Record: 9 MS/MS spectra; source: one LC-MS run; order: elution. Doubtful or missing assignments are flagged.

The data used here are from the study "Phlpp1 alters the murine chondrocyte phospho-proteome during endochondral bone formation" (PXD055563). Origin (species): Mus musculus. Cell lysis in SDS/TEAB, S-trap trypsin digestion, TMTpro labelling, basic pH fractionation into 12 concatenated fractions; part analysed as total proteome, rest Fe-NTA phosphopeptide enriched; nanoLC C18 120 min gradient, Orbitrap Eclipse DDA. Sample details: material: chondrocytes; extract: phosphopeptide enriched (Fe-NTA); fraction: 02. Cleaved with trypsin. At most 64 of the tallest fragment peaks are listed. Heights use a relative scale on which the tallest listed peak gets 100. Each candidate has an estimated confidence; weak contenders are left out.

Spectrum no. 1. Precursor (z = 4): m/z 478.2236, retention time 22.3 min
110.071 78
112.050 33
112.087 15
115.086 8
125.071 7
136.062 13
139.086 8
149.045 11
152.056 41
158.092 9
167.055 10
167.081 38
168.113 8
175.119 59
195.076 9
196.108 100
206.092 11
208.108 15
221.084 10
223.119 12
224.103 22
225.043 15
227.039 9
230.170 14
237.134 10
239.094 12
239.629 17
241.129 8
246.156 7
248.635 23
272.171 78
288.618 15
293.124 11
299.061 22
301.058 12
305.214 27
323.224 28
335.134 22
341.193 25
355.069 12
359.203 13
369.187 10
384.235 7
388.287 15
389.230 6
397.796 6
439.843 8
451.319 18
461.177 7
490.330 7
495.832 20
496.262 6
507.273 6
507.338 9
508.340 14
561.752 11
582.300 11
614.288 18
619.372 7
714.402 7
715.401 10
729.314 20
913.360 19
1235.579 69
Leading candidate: (tmtpro)-LNRDDDSDVHS(ph)PR [0.80] / (tmtpro)-LNRDDDS(ph)DVHSPR [0.20]
Protein's organism: Mus musculus
Peak labels, assuming the first: 110.071 -> imm H | 112.087 -> imm R-NH3 | 158.092 -> y1-NH3 | 175.119 -> y1 | 239.629 -> y4-H3PO4^2 | 272.171 -> y2 | 288.618 -> y4^2 | 293.124 -> y7^3 | 305.214 -> tag ion | 341.193 -> y3-H3PO4 | 1235.579 -> b8

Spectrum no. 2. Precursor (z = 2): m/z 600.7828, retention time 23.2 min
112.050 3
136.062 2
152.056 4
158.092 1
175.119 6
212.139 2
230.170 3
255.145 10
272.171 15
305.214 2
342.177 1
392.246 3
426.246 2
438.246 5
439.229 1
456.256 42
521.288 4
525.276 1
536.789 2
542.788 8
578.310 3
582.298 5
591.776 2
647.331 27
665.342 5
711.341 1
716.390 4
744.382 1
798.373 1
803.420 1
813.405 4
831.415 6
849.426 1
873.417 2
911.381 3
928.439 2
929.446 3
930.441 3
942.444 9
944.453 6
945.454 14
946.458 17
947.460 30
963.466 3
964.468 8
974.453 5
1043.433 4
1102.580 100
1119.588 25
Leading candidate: (tmtpro)-SEGS(ph)PSPR [0.99]
Modified residues: a TMTpro tag on the N-terminus and phosphorylation on S4
Elemental formula: C40[13C]7H79N12[15N]2O20P
Monoisotopic mass: 1199.5508 Da
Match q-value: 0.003
Peak labels: 158.092 -> y1-NH3 | 175.119 -> y1 | 255.145 -> y2-NH3 | 272.171 -> y2 | 305.214 -> tag ion | 342.177 -> y3-NH3 | 392.246 -> b1 | 438.246 -> y4-H2O | 439.229 -> y4-NH3 | 456.256 -> y4 | 521.288 -> b2 | 525.276 -> y5-H3PO4 | 578.310 -> b3 | 582.298 -> y6-H3PO4 | 591.776 -> prec-H2O^2 | 647.331 -> b4-H3PO4 | 711.341 -> y7-H3PO4 | 744.382 -> b5-H3PO4 | 831.415 -> b6-H3PO4 | 911.381 -> b6-H2O

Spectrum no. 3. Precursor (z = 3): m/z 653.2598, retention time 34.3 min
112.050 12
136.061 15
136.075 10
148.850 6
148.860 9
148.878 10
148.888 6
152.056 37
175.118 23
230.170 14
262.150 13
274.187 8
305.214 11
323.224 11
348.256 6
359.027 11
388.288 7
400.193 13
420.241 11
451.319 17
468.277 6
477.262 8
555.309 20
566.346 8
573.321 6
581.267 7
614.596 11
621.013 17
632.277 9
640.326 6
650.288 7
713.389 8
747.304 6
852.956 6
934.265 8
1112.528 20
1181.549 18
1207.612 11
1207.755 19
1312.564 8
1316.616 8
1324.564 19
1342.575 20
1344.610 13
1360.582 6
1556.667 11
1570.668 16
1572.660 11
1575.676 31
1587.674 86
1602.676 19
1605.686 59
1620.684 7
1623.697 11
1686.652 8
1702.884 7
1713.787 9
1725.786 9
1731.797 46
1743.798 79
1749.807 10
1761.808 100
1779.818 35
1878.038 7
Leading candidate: (tmtpro)-DGYGGSRDS(ph)YSS(ph)SR [0.60] / (tmtpro)-DGYGGSRDS(ph)YS(ph)SSR [0.20]
Peak labels, assuming the first: 136.075 -> imm Y | 175.118 -> y1 | 262.150 -> y2 | 305.214 -> tag ion | 420.241 -> b1 | 477.262 -> b2 | 581.267 -> y5-H3PO4 | 640.326 -> b3 | 1112.528 -> b8 | 1181.549 -> b9-H3PO4 | 1344.610 -> b10-H3PO4

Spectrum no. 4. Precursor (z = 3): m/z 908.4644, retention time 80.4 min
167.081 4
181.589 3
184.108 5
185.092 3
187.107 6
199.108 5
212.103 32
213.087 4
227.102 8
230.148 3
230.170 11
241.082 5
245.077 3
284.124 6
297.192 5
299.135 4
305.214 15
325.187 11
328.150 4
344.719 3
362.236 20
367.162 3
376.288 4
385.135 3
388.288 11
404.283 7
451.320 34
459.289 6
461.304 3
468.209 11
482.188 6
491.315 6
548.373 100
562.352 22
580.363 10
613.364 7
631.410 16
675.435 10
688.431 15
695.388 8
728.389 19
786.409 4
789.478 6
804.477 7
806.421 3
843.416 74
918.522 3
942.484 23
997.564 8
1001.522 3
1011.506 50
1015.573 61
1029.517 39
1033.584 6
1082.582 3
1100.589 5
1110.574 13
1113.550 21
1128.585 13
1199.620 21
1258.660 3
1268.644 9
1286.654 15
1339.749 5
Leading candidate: (tmtpro)-GPPGDDVSVASPNIPETGT(ph)PK(tmtpro) [0.99]
Modified residues: a TMTpro tag on the N-terminus, phosphorylation on T19 and a TMTpro tag on K21
Elemental formula: C103[13C]14H190N25[15N]4O42P
Monoisotopic mass: 2722.3712 Da
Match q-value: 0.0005
Protein's organism: Mus musculus
Peak labels: 167.081 -> internal-SP-H2O | 184.108 -> internal-PN-CO | 185.092 -> internal-SP | 187.107 -> internal-VS | 199.108 -> internal-PE-CO | 212.103 -> internal-PN | 227.102 -> internal-PE | 299.135 -> internal-SPN | 305.214 -> tag ion | 325.187 -> internal-PNI | 328.150 -> internal-PET | 344.719 -> y4-H3PO4^2 | 362.236 -> b1 | 367.162 -> internal-PPGD | 385.135 -> internal-PGDD | 451.320 -> y1 | 459.289 -> b2 | 482.188 -> internal-PPGDD | 548.373 -> y2 | 613.364 -> b4 | 631.410 -> y3-H3PO4 | 688.431 -> y4-H3PO4 | 728.389 -> b5 | 786.409 -> y4 | 789.478 -> y5-H3PO4 | 843.416 -> b6 | 918.522 -> y6-H3PO4 | 942.484 -> b7 | 1001.522 -> a8 | 1011.506 -> b8-H2O | 1015.573 -> y7-H3PO4 | 1029.517 -> b8 | 1100.589 -> a9 | 1110.574 -> b9-H2O | 1113.550 -> y7 | 1128.585 -> b9 | 1199.620 -> b10 | 1258.660 -> a11 | 1268.644 -> b11-H2O | 1286.654 -> b11 | 1339.749 -> y10-H3PO4

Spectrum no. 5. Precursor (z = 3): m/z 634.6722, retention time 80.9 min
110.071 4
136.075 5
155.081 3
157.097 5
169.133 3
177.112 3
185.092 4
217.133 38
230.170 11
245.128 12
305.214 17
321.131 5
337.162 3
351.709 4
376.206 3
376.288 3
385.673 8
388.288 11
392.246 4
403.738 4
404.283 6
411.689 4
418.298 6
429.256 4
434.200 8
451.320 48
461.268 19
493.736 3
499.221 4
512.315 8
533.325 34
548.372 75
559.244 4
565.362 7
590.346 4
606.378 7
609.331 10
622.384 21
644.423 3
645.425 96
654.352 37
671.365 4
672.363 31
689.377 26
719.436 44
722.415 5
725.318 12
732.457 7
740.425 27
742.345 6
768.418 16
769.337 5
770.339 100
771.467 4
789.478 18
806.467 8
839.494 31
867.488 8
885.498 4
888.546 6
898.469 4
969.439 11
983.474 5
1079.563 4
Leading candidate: (tmtpro)-SS(ph)PNPFVGSPPK(tmtpro) [0.99]
Modified residues: a TMTpro tag on the N-terminus, phosphorylation on S2 and a TMTpro tag on K12
Elemental formula: C71[13C]14H135N16[15N]4O26P
Monoisotopic mass: 1900.9945 Da
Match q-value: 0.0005
Protein's organism: Mus musculus
Peak labels: 157.097 -> internal-VG | 185.092 -> internal-SP | 217.133 -> internal-PF-CO | 245.128 -> internal-PF | 305.214 -> tag ion | 392.246 -> b1 | 451.320 -> y1 | 461.268 -> b2-H3PO4 | 548.372 -> y2 | 559.244 -> b2 | 645.425 -> y3 | 672.363 -> b4-H3PO4 | 732.457 -> y4 | 742.345 -> a4 | 770.339 -> b4 | 771.467 -> y5-H2O | 789.478 -> y5 | 888.546 -> y6

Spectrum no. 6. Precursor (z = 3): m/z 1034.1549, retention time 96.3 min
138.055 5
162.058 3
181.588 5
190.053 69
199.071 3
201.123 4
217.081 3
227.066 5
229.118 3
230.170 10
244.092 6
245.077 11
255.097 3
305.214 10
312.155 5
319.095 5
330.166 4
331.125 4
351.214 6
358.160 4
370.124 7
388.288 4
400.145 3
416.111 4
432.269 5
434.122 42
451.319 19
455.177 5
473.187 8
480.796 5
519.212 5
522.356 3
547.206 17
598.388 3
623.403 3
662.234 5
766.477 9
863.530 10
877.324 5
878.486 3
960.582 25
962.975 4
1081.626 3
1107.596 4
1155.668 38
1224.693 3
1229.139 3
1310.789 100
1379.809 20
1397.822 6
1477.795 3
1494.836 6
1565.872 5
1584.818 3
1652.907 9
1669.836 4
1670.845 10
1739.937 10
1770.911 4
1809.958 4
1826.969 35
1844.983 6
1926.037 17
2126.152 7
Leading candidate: (ac)-M(ox)EDIDQSSLVSSSADS(ph)PPRPPPAFK(tmtpro) [0.98]
Modified residues: acetylation on the N-terminus, oxidation on M1, phosphorylation on S16 and a TMTpro tag on K25
Elemental formula: C124[13C]7H208N31[15N]2O49PS
Monoisotopic mass: 3099.4433 Da
Protein's organism: Mus musculus
Peak labels: 162.058 -> a1 | 190.053 -> b1 | 201.123 -> internal-SL | 217.081 -> internal-ED-CO | 227.066 -> internal-ED-H2O | 229.118 -> internal-DI | 244.092 -> internal-DQ | 245.077 -> internal-ED | 255.097 -> b2-CH4SO | 305.214 -> tag ion | 319.095 -> b2 | 331.125 -> internal-DQS | 351.214 -> internal-PPR | 358.160 -> internal-EDI | 370.124 -> b3-CH4SO | 416.111 -> b3-H2O | 432.269 -> y5^2 | 434.122 -> b3 | 451.319 -> y1 | 473.187 -> internal-EDID | 480.796 -> y6^2 | 519.212 -> a4 | 547.206 -> b4 | 598.388 -> y2 | 662.234 -> b5 | 766.477 -> y4 | 863.530 -> y5 | 877.324 -> b7 | 960.582 -> y6 | 962.975 -> y15^2 | 1310.789 -> y9 | 1379.809 -> y10-H3PO4 | 1477.795 -> y10 | 1494.836 -> y11-H3PO4 | 1565.872 -> y12-H3PO4 | 1652.907 -> y13-H3PO4 | 1739.937 -> y14-H3PO4 | 1826.969 -> y15-H3PO4 | 1926.037 -> y16-H3PO4 | 2126.152 -> y18-H3PO4

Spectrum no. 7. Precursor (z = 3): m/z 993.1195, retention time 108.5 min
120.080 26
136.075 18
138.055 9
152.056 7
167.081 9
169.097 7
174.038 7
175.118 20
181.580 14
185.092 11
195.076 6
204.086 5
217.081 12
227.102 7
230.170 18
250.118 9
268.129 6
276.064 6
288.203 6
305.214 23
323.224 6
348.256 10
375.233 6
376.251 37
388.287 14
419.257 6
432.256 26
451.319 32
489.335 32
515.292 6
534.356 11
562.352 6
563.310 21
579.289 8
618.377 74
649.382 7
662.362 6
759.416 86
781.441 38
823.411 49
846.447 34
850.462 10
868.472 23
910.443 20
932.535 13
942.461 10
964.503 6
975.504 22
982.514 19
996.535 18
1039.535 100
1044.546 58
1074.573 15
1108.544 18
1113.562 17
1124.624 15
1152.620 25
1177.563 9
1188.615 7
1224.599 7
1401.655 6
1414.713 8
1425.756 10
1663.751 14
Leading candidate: (tmtpro)-ALEYSNGIFDC(cam)QS(ph)PTSPFM(ox)GSLR [0.98]
Modified residues: a TMTpro tag on the N-terminus, carbamidomethylation on C11, phosphorylation on S13 and oxidation on M19
Elemental formula: C120[13C]7H195N30[15N]2O44PS2
Monoisotopic mass: 2976.3360 Da
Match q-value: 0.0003
Protein's organism: Mus musculus
Peak labels: 120.080 -> imm F | 136.075 -> imm Y | 167.081 -> internal-SP-H2O | 175.118 -> y1 | 185.092 -> internal-SP | 276.064 -> internal-DC(cam) | 288.203 -> y2 | 305.214 -> tag ion | 348.256 -> a1 | 375.233 -> y3 | 376.251 -> b1 | 432.256 -> y4 | 489.335 -> b2 | 515.292 -> y5-CH4SO | 579.289 -> y5 | 618.377 -> b3 | 662.362 -> y6-CH4SO | 759.416 -> y7-CH4SO | 781.441 -> b4 | 823.411 -> y7 | 846.447 -> y8-CH4SO | 850.462 -> b5-H2O | 868.472 -> b5 | 910.443 -> y8 | 964.503 -> b6-H2O | 982.514 -> b6 | 1039.535 -> b7 | 1044.546 -> y10-CH4SO | 1108.544 -> y10 | 1124.624 -> a8 | 1152.620 -> b8 | 1177.563 -> y11-H3PO4 | 1414.713 -> b10

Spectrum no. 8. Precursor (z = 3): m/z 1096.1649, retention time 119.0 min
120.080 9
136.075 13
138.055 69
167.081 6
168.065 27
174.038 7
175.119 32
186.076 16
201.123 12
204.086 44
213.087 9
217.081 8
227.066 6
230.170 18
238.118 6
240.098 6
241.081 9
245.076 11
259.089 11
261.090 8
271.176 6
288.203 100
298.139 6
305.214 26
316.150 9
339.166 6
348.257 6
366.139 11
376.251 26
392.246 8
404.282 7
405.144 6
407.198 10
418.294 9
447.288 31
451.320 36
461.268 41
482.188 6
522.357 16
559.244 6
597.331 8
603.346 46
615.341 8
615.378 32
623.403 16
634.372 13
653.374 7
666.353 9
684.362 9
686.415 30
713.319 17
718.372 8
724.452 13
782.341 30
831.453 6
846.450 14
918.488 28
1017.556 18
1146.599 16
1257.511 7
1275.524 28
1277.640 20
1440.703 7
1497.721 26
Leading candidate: (tmtpro)-SS(ph)PGSM(ox)EQAALGDSAGYMEVSLDSLDLR [0.98]
Modified residues: a TMTpro tag on the N-terminus, phosphorylation on S2 and oxidation on M6
Elemental formula: C127[13C]7H218N33[15N]2O54PS2
Monoisotopic mass: 3285.4743 Da
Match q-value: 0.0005
Protein's organism: Mus musculus
Peak labels: 136.075 -> imm Y | 175.119 -> y1 | 201.123 -> internal-SL | 261.090 -> internal-ME | 271.176 -> y2-NH3 | 288.203 -> y2 | 298.139 -> internal-EVS-H2O | 305.214 -> tag ion | 316.150 -> internal-EVS | 392.246 -> b1 | 405.144 -> internal-M(ox)EQ | 461.268 -> b2-H3PO4 | 559.244 -> b2 | 603.346 -> y5 | 615.341 -> b4-H3PO4 | 713.319 -> b4 | 718.372 -> y6 | 782.341 -> b5-H2O | 831.453 -> y7 | 918.488 -> y8 | 1017.556 -> y9 | 1146.599 -> y10 | 1257.511 -> b9-H2O | 1275.524 -> b9 | 1277.640 -> y11 | 1440.703 -> y12 | 1497.721 -> y13

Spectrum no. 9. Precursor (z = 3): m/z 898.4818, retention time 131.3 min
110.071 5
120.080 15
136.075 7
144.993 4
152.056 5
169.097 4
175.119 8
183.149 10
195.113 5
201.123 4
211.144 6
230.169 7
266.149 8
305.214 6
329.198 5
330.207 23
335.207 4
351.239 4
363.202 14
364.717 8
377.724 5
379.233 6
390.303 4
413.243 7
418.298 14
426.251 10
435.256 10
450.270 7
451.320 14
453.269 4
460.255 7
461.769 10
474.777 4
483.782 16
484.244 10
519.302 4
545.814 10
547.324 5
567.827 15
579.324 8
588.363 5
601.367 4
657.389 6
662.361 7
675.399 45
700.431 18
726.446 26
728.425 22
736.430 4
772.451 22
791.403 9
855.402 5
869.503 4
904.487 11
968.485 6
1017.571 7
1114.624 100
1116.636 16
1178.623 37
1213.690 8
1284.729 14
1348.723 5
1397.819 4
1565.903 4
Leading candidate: (tmtpro)-LSTS(ph)PPPPAIAVPLLEM(ox)GFSLR [0.70] / (tmtpro)-LST(ph)SPPPPAIAVPLLEM(ox)GFSLR [0.10] / (tmtpro)-LS(ph)TSPPPPAIAVPLLEM(ox)GFSLR [0.05]
Protein's organism: Mus musculus
Peak labels, assuming the first: 120.080 -> imm F | 175.119 -> y1 | 266.149 -> internal-PPA | 305.214 -> tag ion | 363.202 -> internal-PPPA | 379.233 -> internal-PPAI | 390.303 -> a1 | 418.298 -> b1 | 450.270 -> internal-PPAIA | 453.269 -> internal-PLLE | 460.255 -> internal-PPPPA | 547.324 -> internal-PPPAIA | 579.324 -> y5 | 588.363 -> b3-H2O | 662.361 -> y6-CH4SO | 675.399 -> b4-H3PO4 | 772.451 -> b5-H3PO4 | 791.403 -> y7-CH4SO | 855.402 -> y7 | 869.503 -> b6-H3PO4 | 904.487 -> y8-CH4SO | 968.485 -> y8 | 1017.571 -> y9-CH4SO | 1114.624 -> y10-CH4SO | 1178.623 -> y10 | 1213.690 -> y11-CH4SO | 1284.729 -> y12-CH4SO | 1348.723 -> y12 | 1397.819 -> y13-CH4SO | 1565.903 -> y15-CH4SO